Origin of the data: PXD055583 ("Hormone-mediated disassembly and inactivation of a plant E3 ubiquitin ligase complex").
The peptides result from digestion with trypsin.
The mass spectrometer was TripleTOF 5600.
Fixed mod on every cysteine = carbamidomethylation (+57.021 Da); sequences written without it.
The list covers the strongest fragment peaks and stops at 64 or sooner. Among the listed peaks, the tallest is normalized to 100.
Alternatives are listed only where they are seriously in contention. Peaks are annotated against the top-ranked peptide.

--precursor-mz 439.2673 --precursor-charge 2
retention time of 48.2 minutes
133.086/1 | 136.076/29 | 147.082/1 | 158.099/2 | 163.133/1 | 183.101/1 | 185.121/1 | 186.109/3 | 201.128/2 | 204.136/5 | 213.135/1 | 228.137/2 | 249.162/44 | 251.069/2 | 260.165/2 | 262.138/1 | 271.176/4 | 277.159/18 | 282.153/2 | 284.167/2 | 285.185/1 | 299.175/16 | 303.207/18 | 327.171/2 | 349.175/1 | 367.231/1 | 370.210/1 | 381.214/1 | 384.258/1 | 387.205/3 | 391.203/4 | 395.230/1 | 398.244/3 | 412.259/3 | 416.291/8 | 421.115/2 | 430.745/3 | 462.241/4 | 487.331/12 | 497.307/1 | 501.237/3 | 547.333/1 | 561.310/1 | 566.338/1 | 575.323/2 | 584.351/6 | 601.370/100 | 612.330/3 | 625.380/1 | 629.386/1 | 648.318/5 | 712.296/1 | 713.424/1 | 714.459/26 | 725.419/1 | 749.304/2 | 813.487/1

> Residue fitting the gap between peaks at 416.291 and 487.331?
The gap is 71.040, which matches alanine (A), residue mass 71.037.

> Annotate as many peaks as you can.
204.136 [y2 +GK] | 303.207 [y3 +V] | 416.291 [y4 +I] | 487.331 [y5 +A] | 601.370 [y6 +N] | 714.459 [y7 +L] | 277.159 [b2 +YL] | 391.203 [b3 +N] | 462.241 [b4 +A] | 575.323 [b5 +I] | 584.351 [y6-NH3] | 249.162 [a2] | 547.333 [a5] | 430.745 [parent-NH3++] | 228.137 [internal-LN] | 299.175 [internal-LNA] | 398.244 [internal-NAIV] | 412.259 [internal-LNAI] | 136.076 [imm(Y)]

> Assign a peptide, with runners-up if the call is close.
YLNAIVGK
Conf.: 0.99

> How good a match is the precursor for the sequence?
The deviation from the calculated m/z of 439.2607 is +15.0 ppm.

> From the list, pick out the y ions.
y2, y3, y4, y5, y6 and y7.

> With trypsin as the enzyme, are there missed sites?
No.

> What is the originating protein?
Gamma-tubulin complex component 3 (GCP3, Q9FG37), residues 704 to 711; number of other genes with the same peptide: 2.